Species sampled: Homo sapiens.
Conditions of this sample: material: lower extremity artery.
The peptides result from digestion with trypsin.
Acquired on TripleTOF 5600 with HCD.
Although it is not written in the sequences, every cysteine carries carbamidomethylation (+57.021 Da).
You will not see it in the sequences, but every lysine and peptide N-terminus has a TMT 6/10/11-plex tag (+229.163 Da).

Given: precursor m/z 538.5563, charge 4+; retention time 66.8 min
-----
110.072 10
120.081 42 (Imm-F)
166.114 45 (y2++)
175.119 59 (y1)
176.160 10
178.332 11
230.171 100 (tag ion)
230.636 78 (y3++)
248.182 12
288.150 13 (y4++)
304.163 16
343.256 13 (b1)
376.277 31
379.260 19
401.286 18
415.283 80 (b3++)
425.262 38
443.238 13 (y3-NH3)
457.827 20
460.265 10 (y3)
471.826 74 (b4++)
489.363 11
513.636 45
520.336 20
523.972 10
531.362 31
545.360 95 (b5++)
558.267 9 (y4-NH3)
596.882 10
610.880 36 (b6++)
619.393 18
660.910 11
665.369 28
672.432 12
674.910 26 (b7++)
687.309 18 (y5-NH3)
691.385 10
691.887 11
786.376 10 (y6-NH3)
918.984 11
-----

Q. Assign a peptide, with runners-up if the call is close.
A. LKEIFMQVEDERR, 99%